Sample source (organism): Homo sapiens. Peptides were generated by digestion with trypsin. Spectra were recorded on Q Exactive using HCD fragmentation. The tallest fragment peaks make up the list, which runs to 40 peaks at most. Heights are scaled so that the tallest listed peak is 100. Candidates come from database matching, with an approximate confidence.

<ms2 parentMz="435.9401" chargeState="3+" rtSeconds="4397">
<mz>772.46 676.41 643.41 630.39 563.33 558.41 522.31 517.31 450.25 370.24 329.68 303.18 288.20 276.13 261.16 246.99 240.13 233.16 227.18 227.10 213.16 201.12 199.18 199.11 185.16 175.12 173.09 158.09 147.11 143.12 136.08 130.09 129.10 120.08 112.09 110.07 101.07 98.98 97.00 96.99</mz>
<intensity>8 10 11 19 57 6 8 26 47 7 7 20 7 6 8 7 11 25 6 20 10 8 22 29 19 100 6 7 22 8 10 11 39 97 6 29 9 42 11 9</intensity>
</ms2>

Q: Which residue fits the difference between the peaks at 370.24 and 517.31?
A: gap=147.07; residue=phenylalanine (F); residue mass=147.07

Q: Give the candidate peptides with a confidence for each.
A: KQIFILLFQR - 99%

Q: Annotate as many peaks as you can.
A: 175.12 y(1), 303.18 y(2), 450.25 y(3), 563.33 y(4), 676.41 y(5), 370.24 b(3), 517.31 b(4), 630.39 b(5), 158.09 y(1)-NH3, 240.13 b(2)-NH3, 120.08 b(2)-H2O 2+, 199.18 internal IL-CO, 227.18 internal IL, 233.16 internal IF-CO, 261.16 internal IF, 276.13 internal FQ, 101.07 Q immonium, 112.09 R-NH3 immonium

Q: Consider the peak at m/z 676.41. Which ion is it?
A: m/z 676.41 is due to y(5), that is, the last 5 residues (LLFQR), charge 1+.

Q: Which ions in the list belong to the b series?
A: b3, b4 and b5.